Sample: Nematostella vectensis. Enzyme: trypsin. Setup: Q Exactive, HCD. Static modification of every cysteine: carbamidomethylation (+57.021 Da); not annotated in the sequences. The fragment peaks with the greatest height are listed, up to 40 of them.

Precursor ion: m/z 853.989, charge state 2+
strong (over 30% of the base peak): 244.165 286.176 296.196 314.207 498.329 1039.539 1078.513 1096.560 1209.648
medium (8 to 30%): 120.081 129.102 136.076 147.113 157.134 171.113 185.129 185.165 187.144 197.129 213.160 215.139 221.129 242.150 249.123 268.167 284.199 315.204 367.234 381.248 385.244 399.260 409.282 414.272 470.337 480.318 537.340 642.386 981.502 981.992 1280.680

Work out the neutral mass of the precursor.
Computed: 1705.963 Da. Method: (m/z − 1.00728) × 2.

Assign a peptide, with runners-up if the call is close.
VITLALGPNADLDVAPK [confident]

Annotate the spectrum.
  1096.560 y11
  1039.539 y10
  498.329 b5
  296.196 b3-H2O
  314.207 b3
  244.165 y2
  1209.648 y12
  286.176 int. TLA
  213.160 b2
  480.318 b5-H2O
  215.139 int. IT
  399.260 int. ITLA
  129.102 y1-H2O
  1280.680 y13
  185.165 a2
  157.134 int. LA-CO
  315.204 y3
  409.282 b4-H2O
  185.129 int. LA
  414.272 y4
  242.150 int. ALG
  171.113 int. LG
  268.167 int. LGP
  147.113 y1
  187.144 int. IT-CO
  642.386 y6
  470.337 a5
  197.129 int. IT-H2O